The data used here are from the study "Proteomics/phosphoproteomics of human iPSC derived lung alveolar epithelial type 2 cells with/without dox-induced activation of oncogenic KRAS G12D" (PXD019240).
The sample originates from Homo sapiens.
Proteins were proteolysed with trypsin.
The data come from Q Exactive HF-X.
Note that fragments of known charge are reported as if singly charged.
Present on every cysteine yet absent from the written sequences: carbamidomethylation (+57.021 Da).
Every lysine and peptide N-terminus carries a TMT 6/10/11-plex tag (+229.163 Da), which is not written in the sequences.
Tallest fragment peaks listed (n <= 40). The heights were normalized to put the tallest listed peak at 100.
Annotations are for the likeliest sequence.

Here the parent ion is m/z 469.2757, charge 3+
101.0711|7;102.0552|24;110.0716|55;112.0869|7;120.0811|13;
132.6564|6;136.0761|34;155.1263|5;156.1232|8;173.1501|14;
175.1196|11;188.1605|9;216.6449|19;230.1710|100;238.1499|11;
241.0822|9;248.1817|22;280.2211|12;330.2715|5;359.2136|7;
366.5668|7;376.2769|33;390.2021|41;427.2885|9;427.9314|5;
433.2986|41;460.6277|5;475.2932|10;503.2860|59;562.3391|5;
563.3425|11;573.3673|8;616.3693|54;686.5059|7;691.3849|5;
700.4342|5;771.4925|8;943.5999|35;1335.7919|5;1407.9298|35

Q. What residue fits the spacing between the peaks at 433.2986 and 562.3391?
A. It works out to 129.0405, which fits glutamate (E) (residue mass 129.0426).

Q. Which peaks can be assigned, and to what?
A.
imm(E)	102.0552
tag ion	230.1710
y1	376.2769
b1	390.2021
y2	433.2986
a2	475.2932
b2	503.2860
y3	562.3391
b3	616.3693
y4	691.3849

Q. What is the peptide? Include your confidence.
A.
1. CIIVEEGK | almost certain